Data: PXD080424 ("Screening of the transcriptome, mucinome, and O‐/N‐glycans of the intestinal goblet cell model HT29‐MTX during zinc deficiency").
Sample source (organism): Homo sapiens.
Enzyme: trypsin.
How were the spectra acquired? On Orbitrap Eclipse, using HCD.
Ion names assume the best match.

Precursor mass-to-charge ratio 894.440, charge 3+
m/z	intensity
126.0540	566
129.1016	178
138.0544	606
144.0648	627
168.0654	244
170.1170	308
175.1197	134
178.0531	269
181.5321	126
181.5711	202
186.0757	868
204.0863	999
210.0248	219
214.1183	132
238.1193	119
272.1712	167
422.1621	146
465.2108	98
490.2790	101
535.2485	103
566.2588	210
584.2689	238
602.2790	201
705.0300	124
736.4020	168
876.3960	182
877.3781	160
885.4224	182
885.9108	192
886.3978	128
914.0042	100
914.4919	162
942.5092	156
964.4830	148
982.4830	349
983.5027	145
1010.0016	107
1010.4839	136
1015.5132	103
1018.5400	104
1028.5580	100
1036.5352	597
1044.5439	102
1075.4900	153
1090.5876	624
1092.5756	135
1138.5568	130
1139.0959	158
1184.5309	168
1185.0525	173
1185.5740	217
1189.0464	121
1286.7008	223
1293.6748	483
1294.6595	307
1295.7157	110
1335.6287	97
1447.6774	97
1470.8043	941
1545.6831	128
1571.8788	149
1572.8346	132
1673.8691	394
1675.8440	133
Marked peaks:
175.12 → y1 +R
272.17 → y2 +P
490.28 → y4 +FA
1090.59 → y10
1286.70 → y12 +PV
1470.80 → y14 +PS
914.00 → y18(2+)
942.51 → y19(2+) +G
602.28 → b7
982.48 → b11
584.27 → b7-18
964.48 → b11-18
138.05 → HexNAc fragment oxonium
144.06 → HexNAc fragment oxonium
168.07 → HexNAc-2H2O oxonium
186.08 → HexNAc-H2O oxonium
204.09 → HexNAc oxonium
1036.54 → Y0(2+)
Peptide: TSGPGTTPSPVPTTSTIFAPR and O-linked sugar of composition HexNAc3 (+609.238 Da), position not fixed by the fragments (confidence 90%)
Neutral mass: 2680.298 Da